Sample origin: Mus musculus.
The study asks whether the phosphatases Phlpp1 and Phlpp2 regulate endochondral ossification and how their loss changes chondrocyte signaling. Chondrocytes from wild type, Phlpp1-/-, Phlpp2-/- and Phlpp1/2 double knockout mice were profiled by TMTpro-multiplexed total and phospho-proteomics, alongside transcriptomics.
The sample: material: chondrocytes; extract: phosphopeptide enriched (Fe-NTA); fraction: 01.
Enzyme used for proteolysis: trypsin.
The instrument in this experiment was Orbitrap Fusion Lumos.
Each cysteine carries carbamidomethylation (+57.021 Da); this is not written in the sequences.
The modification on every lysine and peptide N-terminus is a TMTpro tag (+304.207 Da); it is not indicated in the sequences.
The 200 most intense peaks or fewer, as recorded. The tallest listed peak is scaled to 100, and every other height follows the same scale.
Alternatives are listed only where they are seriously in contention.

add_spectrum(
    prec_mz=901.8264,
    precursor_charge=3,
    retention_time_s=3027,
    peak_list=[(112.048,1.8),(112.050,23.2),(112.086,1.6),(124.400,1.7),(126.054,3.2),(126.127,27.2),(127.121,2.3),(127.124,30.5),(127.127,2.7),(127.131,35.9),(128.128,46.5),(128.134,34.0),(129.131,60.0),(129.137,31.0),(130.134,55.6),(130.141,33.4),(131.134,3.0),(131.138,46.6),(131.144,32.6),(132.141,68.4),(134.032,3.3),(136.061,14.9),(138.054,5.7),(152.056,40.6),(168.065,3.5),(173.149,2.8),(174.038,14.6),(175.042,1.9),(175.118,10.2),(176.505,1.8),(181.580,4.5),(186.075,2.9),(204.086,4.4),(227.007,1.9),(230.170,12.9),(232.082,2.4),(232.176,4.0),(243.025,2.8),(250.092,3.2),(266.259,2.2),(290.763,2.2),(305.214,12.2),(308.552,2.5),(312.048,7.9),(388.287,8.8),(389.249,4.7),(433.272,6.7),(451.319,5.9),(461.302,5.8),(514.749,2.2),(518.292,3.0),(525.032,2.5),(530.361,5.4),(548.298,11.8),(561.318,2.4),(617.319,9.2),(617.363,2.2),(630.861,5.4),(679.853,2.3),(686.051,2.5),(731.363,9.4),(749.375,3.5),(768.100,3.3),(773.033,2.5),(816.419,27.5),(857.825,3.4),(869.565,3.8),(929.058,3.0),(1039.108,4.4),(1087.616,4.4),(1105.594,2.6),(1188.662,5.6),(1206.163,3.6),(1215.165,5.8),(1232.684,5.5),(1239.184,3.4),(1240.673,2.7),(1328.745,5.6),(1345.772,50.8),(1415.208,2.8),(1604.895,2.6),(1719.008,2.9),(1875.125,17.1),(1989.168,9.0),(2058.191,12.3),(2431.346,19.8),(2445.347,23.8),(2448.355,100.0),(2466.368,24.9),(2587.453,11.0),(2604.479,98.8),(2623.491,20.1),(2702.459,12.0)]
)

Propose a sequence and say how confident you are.
QDS(+79.97)NPKPKPSNEITR
Confidence in the match: near certain

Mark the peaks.
- 112.086: imm. R-NH3
- 126.127: reporter
- 127.121: reporter
- 127.124: reporter
- 127.127: reporter
- 127.131: reporter
- 128.128: reporter
- 128.134: reporter
- 129.131: reporter
- 129.137: reporter
- 130.134: reporter
- 130.141: reporter
- 131.134: reporter
- 131.138: reporter
- 131.144: reporter
- 132.141: reporter
- 175.118: y1
- 305.214: tag ion
- 389.249: y3
- 433.272: b1
- 518.292: y4
- 548.298: b2
- 617.319: b3-H3PO4
- 630.861: b6-H3PO4++
- 679.853: b6++
- 731.363: b4-H3PO4
- 816.419: y7
- 929.058: y11-H2O++
- 1328.745: y9-NH3
- 1345.772: y9
- 1875.125: y11
- 1989.168: y12
- 2058.191: y13-H3PO4

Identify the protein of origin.
Cordon-bleu protein-like 1 (Cobll1, Q3UMF0), residues 792 to 806.

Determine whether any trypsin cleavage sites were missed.
The peptide contains none.

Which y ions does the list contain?
y1, y3, y4, y7, y9, y11 and y12.

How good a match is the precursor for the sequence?
The calculated m/z is 901.8264, so the error is 0.0 ppm.